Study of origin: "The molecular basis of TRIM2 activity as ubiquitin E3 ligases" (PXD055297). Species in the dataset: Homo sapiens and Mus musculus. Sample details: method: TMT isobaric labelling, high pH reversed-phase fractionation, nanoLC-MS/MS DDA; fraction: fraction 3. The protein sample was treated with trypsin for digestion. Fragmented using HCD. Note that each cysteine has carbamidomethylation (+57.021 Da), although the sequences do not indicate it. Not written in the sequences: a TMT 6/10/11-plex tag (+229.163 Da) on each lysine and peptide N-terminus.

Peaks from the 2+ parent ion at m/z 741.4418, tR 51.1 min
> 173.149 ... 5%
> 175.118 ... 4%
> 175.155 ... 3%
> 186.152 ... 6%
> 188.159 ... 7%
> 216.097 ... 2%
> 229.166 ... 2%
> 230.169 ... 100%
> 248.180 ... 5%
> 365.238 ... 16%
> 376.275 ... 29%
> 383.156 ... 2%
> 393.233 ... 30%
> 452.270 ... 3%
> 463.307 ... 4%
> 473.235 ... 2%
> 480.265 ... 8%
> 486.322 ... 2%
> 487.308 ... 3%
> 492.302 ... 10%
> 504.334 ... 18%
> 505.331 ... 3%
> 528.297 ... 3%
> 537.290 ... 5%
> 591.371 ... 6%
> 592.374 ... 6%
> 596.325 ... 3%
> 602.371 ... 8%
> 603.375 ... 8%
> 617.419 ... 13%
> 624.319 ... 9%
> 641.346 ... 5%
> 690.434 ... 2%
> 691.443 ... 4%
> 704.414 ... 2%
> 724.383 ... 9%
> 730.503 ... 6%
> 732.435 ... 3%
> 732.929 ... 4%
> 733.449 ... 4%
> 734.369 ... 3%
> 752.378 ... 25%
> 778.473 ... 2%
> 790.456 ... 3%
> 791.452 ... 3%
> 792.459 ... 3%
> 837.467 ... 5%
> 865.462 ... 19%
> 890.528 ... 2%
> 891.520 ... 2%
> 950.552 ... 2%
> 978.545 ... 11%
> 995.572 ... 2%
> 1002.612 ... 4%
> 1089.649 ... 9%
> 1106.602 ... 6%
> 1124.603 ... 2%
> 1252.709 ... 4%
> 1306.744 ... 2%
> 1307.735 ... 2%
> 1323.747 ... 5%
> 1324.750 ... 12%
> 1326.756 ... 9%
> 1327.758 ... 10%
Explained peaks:
* 376.28 = y1 +K
* 504.33 = y2 +Q
* 617.42 = y3 +L
* 730.50 = y4 +L
* 1002.61 = y7 +GSQ
* 1089.65 = y8 +S
* 393.23 = b1 +Y
* 480.27 = b2 +S
* 537.29 = b3 +G
* 624.32 = b4 +S
* 752.38 = b5 +Q
* 865.46 = b6 +L
* 978.55 = b7 +L
* 1106.60 = b8 +Q
* 486.32 = y2-H2O
* 487.31 = y2-NH3
* 734.37 = b5-H2O
* 365.24 = a1
* 452.27 = a2
* 596.33 = a4
* 724.38 = a5
* 837.47 = a6
* 950.55 = a7
* 732.44 = parent-H2O²⁺
* 732.93 = parent-NH3²⁺
* 216.10 = internal SQ
* 230.17 = whole tag
Best hit: YSGSQLLQK [confident, 99%]
Molecular formula: C61[13C]8H114N14[15N]2O19 | Monoisotopic mass: 1480.8655 Da | Mass error: +2.4 ppm | Backbone bonds with an ion: 8 of 8 | Precursor neutral mass: 1480.869 Da
Likely also present: YVVVSTPEK [z=2] - b2 492.30, b3 591.37, y3 602.37, b4 690.43, y5 790.46